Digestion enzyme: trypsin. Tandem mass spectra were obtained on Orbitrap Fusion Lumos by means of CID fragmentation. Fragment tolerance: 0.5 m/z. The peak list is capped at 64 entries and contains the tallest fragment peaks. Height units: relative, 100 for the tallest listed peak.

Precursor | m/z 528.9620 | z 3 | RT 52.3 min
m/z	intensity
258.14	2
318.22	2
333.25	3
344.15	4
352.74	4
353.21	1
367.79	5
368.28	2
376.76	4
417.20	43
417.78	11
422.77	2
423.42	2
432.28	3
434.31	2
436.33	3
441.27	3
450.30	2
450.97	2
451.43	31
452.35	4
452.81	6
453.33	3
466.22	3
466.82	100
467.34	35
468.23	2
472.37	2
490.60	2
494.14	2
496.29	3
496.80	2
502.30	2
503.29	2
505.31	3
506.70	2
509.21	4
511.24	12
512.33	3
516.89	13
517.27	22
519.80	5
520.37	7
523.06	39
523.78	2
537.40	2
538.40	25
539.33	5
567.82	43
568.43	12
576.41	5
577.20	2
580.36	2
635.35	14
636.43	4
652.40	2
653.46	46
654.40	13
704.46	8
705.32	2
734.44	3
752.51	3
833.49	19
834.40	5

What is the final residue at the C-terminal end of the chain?
Lysine (K).

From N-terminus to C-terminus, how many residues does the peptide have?
The peptide is 9 residues long.

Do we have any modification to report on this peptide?
Affirmative: a TMTpro tag on the N-terminus and a TMTpro tag on K9.

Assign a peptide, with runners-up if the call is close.
1. [+304.2071]-EAAQEVDSK[+304.2071] (very high, 99%)

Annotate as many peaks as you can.
352.74: b(4)++, 376.76: y(4)++, 417.20: b(5)++, 441.27: y(5)++, 451.43: y(1)+, 452.35: y(1)+ 13C, 466.82: b(6)++, 520.37: y(2)-H2O+, 523.06: p-H2O+++, 538.40: y(2)+, 539.33: y(2)+ 13C, 567.82: b(8)++, 635.35: y(3)-H2O+, 653.46: y(3)+, 654.40: y(3)+ 13C, 704.46: b(4)+, 705.32: b(4)+ 13C, 752.51: y(4)+, 833.49: b(5)+, 834.40: b(5)+ 13C

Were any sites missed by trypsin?
No, none.

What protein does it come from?
Extracellular sulfatase Sulf-1 (SULF1, Q8IWU6), residues 704 to 712.

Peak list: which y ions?
y1, y2, y3, y4 and y5.